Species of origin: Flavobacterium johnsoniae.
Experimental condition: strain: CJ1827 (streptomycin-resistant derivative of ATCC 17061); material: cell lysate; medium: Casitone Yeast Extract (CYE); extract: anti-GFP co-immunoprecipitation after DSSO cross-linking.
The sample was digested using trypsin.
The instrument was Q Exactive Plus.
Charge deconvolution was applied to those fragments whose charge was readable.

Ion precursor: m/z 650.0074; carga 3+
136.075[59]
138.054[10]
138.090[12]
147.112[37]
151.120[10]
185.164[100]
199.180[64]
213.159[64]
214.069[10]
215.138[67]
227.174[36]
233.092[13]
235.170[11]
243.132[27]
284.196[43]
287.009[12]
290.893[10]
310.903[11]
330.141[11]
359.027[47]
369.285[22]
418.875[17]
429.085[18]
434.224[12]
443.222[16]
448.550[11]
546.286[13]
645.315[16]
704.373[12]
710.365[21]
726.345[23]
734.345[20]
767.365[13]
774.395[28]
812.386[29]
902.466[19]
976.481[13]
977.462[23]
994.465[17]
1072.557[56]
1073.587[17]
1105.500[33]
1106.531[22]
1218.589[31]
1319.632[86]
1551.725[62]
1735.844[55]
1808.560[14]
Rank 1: LVIATMTIEEINSDRDK
Est. probability: 98%
Lower-ranked matches: none close
Formula: C82H142N22O30S | Precursor error: +1.1 ppm | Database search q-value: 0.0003 | Organism: Flavobacterium johnsoniae | Neutral mass: 1947.000 Da
Fragment ions: 147.112 (y1), 185.164 (a2), 213.159 (b2), 284.196 (internal-VIA), 734.345 (y6), 767.365 (y13-H2O++), 1105.500 (y9), 1218.589 (y10), 1319.632 (y11), 1551.725 (y13), 1735.844 (y15)